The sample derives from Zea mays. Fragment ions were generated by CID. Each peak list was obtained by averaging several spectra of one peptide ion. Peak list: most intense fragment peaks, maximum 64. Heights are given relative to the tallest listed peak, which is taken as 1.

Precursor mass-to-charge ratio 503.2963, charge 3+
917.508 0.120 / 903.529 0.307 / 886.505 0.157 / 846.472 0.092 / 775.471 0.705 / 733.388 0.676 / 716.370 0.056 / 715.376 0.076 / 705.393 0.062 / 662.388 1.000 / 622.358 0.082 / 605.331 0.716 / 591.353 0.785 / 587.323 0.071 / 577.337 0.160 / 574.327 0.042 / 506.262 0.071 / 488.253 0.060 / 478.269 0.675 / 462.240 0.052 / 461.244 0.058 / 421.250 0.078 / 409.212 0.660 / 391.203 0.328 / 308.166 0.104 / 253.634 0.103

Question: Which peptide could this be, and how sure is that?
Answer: HGLTPVQLALGFVR, very strong, 99%

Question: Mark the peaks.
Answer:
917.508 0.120 [b9] / 903.529 0.307 [y8] / 886.505 0.157 [y8-NH3] / 846.472 0.092 [b8] / 775.471 0.705 [y7] / 733.388 0.676 [b7] / 716.370 0.056 [b7-H2O M+1] / 715.376 0.076 [b7-H2O] / 705.393 0.062 [a7] / 662.388 1.000 [y6] / 622.358 0.082 [n/a] / 605.331 0.716 [b6] / 591.353 0.785 [y5] / 587.323 0.071 [b6-H2O] / 577.337 0.160 [a6] / 574.327 0.042 [y5-NH3] / 506.262 0.071 [b5] / 488.253 0.060 [b5-H2O] / 478.269 0.675 [y4] / 462.240 0.052 [n/a] / 461.244 0.058 [y4-NH3] / 421.250 0.078 [y3] / 409.212 0.660 [b4] / 391.203 0.328 [b4-H2O] / 308.166 0.104 [b3] / 253.634 0.103 [b5(2+)]

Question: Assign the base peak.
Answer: m/z 662.388 = y6; the last 6 residues (ALGFVR), charge 1+.

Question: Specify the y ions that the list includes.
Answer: y3, y4, y5, y6, y7 and y8.

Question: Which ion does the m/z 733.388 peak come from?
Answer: It is b7 at m/z 733.388: the first 7 residues (HGLTPVQ), charge 1+.

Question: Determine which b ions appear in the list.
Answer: b3, b4, b5, b6, b7, b8 and b9.